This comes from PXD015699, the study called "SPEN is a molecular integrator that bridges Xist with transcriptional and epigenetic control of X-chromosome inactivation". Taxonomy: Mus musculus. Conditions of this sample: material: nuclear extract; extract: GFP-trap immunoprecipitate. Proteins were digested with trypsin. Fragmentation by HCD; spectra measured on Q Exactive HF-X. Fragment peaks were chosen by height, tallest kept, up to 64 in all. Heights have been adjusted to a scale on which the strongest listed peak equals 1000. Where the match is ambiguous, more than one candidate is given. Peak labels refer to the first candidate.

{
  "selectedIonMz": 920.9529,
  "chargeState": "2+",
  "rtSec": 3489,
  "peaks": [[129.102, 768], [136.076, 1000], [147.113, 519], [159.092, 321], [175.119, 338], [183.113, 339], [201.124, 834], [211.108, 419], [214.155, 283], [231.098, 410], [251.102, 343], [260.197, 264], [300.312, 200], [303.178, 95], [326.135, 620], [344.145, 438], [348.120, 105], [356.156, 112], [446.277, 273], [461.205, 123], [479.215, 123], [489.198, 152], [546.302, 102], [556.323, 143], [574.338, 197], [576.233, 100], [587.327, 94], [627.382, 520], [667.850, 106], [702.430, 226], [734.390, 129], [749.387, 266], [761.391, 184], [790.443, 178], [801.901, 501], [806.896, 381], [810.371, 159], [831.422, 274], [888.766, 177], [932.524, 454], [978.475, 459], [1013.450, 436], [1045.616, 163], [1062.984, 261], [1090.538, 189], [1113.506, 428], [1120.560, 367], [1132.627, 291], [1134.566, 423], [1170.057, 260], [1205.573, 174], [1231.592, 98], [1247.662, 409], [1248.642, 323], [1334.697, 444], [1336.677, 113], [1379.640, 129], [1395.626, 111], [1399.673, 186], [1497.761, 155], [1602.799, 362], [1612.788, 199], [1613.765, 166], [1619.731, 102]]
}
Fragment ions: y1 at 147.113; y2 at 260.197; y3 at 446.277; y4 at 574.338; y5 at 702.430; y7 at 932.524; y9 at 1132.627; y10 at 1247.662; y11 at 1334.697; y11^2 at 667.850; y12 at 1497.761; y12^2 at 749.387; y13 at 1612.788; y13^2 at 806.896; b3 at 344.145; b12 at 1395.626; y1-H2O at 129.102; y4-H2O at 556.323; b2-H2O at 211.108; b3-H2O at 326.135; b4-H2O at 489.198; b5-H2O at 576.233; a2 at 201.124; internal TE at 231.098; internal YS at 251.102; immonium Y at 136.076; immonium W at 159.092
Ranked matches:
#1 EVDYSDSLTEKQWLK	almost certain
Mods: none; Formula: C82H125N19O29; Precursor error: +1.2 ppm; Intensity explained: 53%; From protein: SWI/SNF-related matrix-associated actin-dependent regulator of chromatin subfamily A member 4 (Smarca4, Q3TKT4); Protein positions: 1343-1357; Organism: Mus musculus; Order taken from the database: E1-V2, S7-L8, T9-E10